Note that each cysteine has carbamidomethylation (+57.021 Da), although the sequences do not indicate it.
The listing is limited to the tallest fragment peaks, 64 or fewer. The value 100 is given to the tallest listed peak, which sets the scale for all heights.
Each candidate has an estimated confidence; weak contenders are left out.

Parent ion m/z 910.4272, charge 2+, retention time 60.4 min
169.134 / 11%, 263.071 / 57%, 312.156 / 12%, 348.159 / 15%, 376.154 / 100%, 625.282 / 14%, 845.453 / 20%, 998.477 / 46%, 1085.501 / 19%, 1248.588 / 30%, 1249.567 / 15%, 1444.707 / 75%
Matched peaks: 625.28 y5; 998.48 y8 +PYL; 1085.50 y9 +S; 1248.59 y10 +Y; 1444.71 y12 +PV; 263.07 b2 +M[Oxidation]D; 376.15 b3 +I; 312.16 b3-CH4SO; 348.16 a3
Sequences that fit: {"M[Oxidation]DIPVYSPYLCGNFK": "90%"}
Mods: oxidation on M1
Precursor mass error: +4.3 ppm
Share of listed intensity explained: 89%
Bonds covered: 6 of 14
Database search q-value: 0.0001
Precursor neutral mass: 1818.840 Da

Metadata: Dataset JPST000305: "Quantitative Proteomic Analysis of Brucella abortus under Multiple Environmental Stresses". Sample: Brucella abortus. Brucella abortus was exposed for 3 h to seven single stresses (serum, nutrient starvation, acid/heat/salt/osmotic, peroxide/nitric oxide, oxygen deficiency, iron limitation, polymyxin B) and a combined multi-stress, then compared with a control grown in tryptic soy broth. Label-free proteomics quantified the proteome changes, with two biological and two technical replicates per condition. Sample conditions: strain: 104-M; material: cells. The sample was digested using trypsin. The instrument in this experiment was Q Exactive.